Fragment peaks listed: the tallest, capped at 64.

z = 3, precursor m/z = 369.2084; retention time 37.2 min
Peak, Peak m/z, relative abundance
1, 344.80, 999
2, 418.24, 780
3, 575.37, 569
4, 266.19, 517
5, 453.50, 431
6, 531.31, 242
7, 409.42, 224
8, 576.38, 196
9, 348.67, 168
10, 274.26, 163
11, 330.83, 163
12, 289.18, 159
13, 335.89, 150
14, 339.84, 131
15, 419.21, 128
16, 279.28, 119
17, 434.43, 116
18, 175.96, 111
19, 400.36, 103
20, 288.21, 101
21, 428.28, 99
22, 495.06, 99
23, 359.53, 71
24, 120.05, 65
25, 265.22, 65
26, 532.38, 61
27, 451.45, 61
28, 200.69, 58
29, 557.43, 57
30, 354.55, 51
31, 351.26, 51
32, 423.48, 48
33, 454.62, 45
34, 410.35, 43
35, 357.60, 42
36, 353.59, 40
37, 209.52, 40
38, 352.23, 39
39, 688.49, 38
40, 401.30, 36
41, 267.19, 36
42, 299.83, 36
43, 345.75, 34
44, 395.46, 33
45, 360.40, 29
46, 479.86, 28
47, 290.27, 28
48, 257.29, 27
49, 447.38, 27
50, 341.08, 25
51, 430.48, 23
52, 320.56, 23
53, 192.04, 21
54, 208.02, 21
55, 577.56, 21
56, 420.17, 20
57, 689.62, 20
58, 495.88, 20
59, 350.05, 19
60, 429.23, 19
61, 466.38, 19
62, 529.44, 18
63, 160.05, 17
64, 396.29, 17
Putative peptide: RLGTFLENR
Probability correct: 99%
Modified residues: none | Formula: C48H80N16O14 | Monoisotopic mass: 1104.6040 Da | Error: -0.6 ppm | Matched intensity: 66% | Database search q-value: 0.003 | Taxon: Homo sapiens | Measured neutral mass: 1104.603 Da | Termini: one end was not made by the enzyme | Order taken from the database: R1-T4, N8-R9
Marked peaks: 120.05: imm. F; 266.19: y(4)++; 279.28: b(5)-H2O++; 288.21: b(5)++; 289.18: y(2); 330.83: y(5)-H2O++; 335.89: b(6)-H2O++; 339.84: y(5)++; 344.80: b(6)++; 409.42: b(7)++; 418.24: y(3); 419.21: y(3) iso1; 428.28: b(4); 429.23: b(4) iso1; 531.31: y(4); 532.38: y(4) iso1; 575.37: b(5); 576.38: b(5) iso1; 688.49: b(6); 689.62: b(6) iso1

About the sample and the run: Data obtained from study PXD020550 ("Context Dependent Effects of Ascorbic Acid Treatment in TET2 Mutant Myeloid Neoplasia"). Species of origin: Homo sapiens. The study examines how ascorbic acid restores TET2 dioxygenase activity in TET2-mutant myeloid neoplasia and how lysine acetylation of TET2 modulates this effect. These runs are LC-MS/MS analyses of TET2 protein, ectopically expressed in HEK293T cells and immunoprecipitated, to map lysine acetylation sites. TET2 band excised from SDS-PAGE gel, destained, in-gel digested; LC-MS/MS on LTQ Orbitrap Elite; searched in Proteome Discoverer for lysine acetylation, label-free quantification of peptide peak areas. Digest: trypsin. Measured on LTQ Orbitrap Elite (CID). Fragment tolerance: 0.5 m/z.